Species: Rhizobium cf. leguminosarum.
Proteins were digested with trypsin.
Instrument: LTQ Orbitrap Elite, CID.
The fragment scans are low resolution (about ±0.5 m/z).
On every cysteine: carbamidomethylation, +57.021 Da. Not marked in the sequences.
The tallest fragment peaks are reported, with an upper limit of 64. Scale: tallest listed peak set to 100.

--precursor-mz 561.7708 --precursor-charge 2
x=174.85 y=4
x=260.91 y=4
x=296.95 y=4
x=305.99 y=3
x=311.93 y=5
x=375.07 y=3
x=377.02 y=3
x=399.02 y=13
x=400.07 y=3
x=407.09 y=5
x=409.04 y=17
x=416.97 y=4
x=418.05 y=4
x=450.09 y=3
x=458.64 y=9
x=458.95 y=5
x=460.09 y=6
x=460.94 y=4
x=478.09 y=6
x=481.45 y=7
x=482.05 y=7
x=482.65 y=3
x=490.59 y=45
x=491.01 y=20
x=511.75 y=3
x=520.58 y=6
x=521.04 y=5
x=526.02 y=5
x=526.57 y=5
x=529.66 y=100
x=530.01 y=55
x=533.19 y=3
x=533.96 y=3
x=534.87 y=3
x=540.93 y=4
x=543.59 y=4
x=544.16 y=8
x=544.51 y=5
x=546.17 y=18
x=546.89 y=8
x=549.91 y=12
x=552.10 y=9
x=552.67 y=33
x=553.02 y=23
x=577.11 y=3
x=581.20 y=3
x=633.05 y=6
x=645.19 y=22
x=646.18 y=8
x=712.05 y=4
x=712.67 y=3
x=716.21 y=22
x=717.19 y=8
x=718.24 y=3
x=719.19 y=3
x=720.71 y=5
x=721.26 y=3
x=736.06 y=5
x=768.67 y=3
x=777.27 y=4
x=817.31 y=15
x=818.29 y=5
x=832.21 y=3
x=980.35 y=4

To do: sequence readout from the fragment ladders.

In neutral form, the 2+ precursor at m/z 561.7708 has a mass of 1121.527 Da.

Take water plus a proton (19.018) as the start and read the y series from the C-terminus:
y? 399.02: +380.00 = a gap, not read here
y? 546.17: +147.15 = tentatively F, or M(+15.99)
y? 645.19: +99.02 = V
y? 716.21: +71.02 = A
y? 817.31: +101.10 = T
y? 980.35: +163.04 = Y
Final y -> MH+: 142.18 = tentatively A + A

For the b series, read from the N-terminus and start from a proton (1.007):
b? 305.99: +304.98 = a gap, not read here
b? 407.09: +101.10 = T
b? 478.09: +71.00 = A
b? 577.11: +99.02 = V

These steps get as far as <gap 142.18>YTAV<gap 147.15><gap 380.00>, leaving the gaps open.

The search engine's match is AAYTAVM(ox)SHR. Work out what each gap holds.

- AA: calculated 142.074, observed 142.18
- M(ox): calculated 147.035, observed 147.15
- SHR: calculated 380.192, observed 380.00
Its calculated mass is 1121.529 Da, and the precursor gives 1121.527.

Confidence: 0.99
Marked peaks:
399.02: y3
546.17: y4
645.19: y5
716.21: y6
817.31: y7
409.04: y7(2+)
980.35: y8
490.59: y8(2+)
305.99: b3
407.09: b4
478.09: b5
577.11: b6
460.09: b5-H2O
450.09: a5
552.67: parent-H2O(2+)
400.07: y3+i
646.18: y5+i
717.19: y6+i
818.29: y7+i